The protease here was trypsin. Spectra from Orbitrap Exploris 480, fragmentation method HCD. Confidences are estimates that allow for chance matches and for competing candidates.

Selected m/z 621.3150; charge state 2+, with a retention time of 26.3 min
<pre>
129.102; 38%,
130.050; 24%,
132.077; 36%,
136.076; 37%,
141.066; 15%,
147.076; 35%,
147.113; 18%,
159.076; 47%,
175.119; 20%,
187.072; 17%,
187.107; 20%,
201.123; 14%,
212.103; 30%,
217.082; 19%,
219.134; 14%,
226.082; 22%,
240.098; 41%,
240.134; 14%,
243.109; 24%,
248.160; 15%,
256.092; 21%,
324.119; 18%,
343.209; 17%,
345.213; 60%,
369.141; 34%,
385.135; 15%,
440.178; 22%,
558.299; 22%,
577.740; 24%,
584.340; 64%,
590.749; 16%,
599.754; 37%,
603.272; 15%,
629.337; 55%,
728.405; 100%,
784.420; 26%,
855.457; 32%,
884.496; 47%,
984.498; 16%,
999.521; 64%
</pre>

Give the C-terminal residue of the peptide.
Arginine (R).

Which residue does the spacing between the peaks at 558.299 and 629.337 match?
The peaks are 71.038 apart, matching alanine (A) with residue mass 71.037.

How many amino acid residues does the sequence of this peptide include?
Number of residues: 12.

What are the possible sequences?
NQDGVVASQPAR - 99%

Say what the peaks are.
175.119: y1, 343.209: y3, 558.299: y5, 629.337: y6, 728.405: y7, 884.496: y9, 999.521: y10, 243.109: b2, 226.082: b2-NH3

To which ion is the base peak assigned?
The peak at m/z 728.405 comes from y7, that is, the last 7 residues (VASQPAR), charge 1+.

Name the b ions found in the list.
b2.